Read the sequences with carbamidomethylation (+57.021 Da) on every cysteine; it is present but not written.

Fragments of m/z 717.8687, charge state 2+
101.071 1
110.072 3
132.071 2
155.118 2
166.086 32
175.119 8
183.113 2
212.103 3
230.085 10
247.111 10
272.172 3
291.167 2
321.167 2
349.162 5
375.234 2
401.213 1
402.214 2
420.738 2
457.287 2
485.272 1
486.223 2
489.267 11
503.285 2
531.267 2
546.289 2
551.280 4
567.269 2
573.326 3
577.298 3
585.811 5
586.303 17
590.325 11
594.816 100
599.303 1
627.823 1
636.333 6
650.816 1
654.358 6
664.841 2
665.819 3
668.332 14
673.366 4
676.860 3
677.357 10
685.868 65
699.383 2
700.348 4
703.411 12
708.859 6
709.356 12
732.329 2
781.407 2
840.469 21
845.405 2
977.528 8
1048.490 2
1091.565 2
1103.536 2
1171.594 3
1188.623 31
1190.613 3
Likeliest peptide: VM[Oxidation]PNHHLSQTVR
Confidence: 0.99
Mods: oxidation on M2 | Elemental formula: C60H99N21O18S | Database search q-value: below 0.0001 | Precursor neutral mass: 1433.723 Da | Order not fixed by the main ion series: S8-Q9, T10-V11
Annotated peaks: 594.82 (y10²⁺); 685.87 (parent-CH4SO²⁺); 1188.62 (y10); 840.47 (y7); 586.30 (y10-NH3²⁺); 668.33 (y11²⁺); 709.36 (parent-NH3²⁺); 703.41 (y6); 590.33 (y5); 489.27 (y8²⁺); 247.11 (b2); 175.12 (y1); 977.53 (y8); 708.86 (parent-H2O²⁺); 636.33 (y11-CH4SO²⁺); 349.16 (internal PNH); 585.81 (y10-H2O²⁺); 212.10 (internal PN); 1171.59 (y10-NH3); 110.07 (H immonium); 732.33 (b6); 1091.57 (y9); 546.29 (y9²⁺); 531.27 (b5-CH4SO); 420.74 (y7²⁺); 845.41 (b7); 375.23 (y3); 486.22 (internal PNHH); 781.41 (b7-CH4SO); 183.11 (b2-CH4SO); 599.30 (internal PNHHL); 101.07 (Q immonium)

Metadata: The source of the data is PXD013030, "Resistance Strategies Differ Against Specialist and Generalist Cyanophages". Sample conditions: organism: Synechococcus; treatment: cyanophage infection. Digestion protease: trypsin. Instrument: Q Exactive; fragmentation: HCD.